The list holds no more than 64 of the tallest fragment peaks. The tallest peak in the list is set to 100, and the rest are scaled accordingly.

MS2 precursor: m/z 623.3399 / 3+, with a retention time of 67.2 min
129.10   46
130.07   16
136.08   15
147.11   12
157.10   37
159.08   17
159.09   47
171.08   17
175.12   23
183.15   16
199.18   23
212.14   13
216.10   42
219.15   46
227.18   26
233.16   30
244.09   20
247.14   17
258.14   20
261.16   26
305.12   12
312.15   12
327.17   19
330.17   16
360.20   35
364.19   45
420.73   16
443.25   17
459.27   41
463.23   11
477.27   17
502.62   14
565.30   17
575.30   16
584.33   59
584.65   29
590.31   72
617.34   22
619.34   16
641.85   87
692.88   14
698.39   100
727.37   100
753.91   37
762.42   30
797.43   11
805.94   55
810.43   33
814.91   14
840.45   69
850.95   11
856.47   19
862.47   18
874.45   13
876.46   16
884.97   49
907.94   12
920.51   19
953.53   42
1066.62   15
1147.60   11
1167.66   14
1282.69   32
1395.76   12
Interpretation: VGTSQIDTLLLHMVGQR
Est. probability: 99%
Alternative assignments: none in contention
Elemental formula: C80H138N24O25S
Theoretical neutral mass: 1866.9986 Da
Precursor mass error: -0.4 ppm
Share of listed intensity explained: 70%
Backbone bonds with an ion: 15 of 16
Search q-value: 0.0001
From protein: Serine protease K12H4.7 (PSYICH_LOCUS3289, A0A9P0CIB4)
Position in protein: 231-247
Species: Psylliodes chrysocephalus
Neutral mass: 1866.998 Da
Annotation: y1 (175.12) | y3 (360.20) | y4 (459.27) | y5 (590.31) | y6 (727.37) | y6++ (364.19) | y7 (840.45) | y7++ (420.73) | y8 (953.53) | y8++ (477.27) | y9 (1066.62) | y10 (1167.66) | y10++ (584.33) | y11 (1282.69) | y11++ (641.85) | y12++ (698.39) | y13++ (762.42) | y14++ (805.94) | y15++ (856.47) | y16++ (884.97) | b2 (157.10) | b3 (258.14) | y13-NH3++ (753.91) | y14-NH3++ (797.43) | y16-NH3++ (876.46) | b4-H2O (327.17) | a2 (129.10) | prec-H2O+++ (617.34) | int. GT (159.08) | int. LL-CO (199.18) | int. SQ (216.10) | int. LL (227.18) | int. IDT-H2O (312.15) | int. IDT (330.17) | int. IDTL (443.25)

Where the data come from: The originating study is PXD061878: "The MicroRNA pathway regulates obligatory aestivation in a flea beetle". The material is from Psylliodes chrysocephalus. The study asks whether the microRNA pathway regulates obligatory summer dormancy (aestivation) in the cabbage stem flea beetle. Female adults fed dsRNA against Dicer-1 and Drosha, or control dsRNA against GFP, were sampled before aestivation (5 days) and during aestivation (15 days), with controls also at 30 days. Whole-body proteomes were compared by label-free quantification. The sample: material: whole body, adult females (pool of 4). The peptides result from digestion with trypsin. The mass spectrometer used was Q Exactive, with HCD as the fragmentation method.